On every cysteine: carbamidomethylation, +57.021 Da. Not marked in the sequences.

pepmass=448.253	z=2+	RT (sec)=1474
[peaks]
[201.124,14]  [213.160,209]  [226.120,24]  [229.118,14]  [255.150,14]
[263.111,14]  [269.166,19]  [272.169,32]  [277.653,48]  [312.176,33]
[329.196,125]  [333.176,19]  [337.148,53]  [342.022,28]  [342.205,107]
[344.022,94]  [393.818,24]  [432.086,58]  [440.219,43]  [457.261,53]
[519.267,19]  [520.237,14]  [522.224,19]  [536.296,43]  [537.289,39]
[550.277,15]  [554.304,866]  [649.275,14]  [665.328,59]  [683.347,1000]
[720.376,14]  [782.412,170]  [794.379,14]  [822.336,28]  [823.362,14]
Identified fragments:
- y2, 272.169
- y3, 329.196
- y5, 554.304
- y5++, 277.653
- y6, 683.347
- y7, 782.412
- b2, 213.160
- b3, 342.205
- y4-NH3, 440.219
- y6-H2O, 665.328
- y6-H2O++, 333.176
- b5-NH3, 550.277
- internal-VE-CO, 201.124
- internal-PQ, 226.120
- internal-VE, 229.118
Peptide call: LVEPQGPR (near certain, 99%)
Monoisotopic mass: 894.4923 Da; Bonds covered: 5 of 7; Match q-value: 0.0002; Measured neutral mass: 894.491 Da; Stretches of unproven order: P4-Q5, P7-R8

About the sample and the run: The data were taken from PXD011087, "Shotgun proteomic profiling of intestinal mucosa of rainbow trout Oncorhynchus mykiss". Species of origin: Oncorhynchus mykiss. Experimental condition: material: posterior intestinal mucosa; treatment: Yersinia ruckeri biotype 2 (A7959-11) bath exposure; time: 3 days post exposure; extract: FASP tryptic digest. The enzyme used for digestion was trypsin. Instrument of acquisition: TripleTOF 5600.